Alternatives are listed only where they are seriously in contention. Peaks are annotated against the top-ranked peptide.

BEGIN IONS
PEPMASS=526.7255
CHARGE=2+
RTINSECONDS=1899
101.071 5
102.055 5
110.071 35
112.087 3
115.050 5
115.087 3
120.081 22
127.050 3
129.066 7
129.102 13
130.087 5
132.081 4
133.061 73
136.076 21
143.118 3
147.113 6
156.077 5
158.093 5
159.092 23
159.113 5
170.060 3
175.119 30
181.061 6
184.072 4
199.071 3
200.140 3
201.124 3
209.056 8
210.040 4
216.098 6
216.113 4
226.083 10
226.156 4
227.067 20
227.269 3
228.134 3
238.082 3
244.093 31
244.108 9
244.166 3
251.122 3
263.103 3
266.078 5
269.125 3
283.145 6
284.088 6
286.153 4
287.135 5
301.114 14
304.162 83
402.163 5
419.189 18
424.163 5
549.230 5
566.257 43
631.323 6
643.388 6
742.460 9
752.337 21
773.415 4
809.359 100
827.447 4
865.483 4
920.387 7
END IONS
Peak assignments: 175.119 y1+ | 304.162 y2+ | 419.189 y3+ | 566.257 y4+ | 752.337 y5+ | 809.359 y6+ | 244.093 b2+ | 301.114 b3+ | 158.093 y1-NH3+ | 286.153 y2-H2O+ | 287.135 y2-NH3+ | 402.163 y3-NH3+ | 549.230 y4-NH3+ | 920.387 y7-NH3+ | 226.083 b2-H2O+ | 227.067 b2-NH3+ | 284.088 b3-NH3+ | 216.098 a2+ | 216.113 int(GW-CO) | 244.108 int(GW) | 263.103 int(FD) | 101.071 immonium Q | 102.055 immonium E | 112.087 immonium R-NH3 | 120.081 immonium F | 159.092 immonium W
Ranked matches:
#1 DQGWFDER (0.99)
Mods: none; Precursor mass error: +0.5 ppm; Intensity explained: 62%; Bonds covered: 6 of 7; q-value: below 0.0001; Measured neutral mass: 1051.436 Da; Order not shown by the fragments: D1-Q2

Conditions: Protein cleavage by trypsin. The experiment used HCD for fragmentation.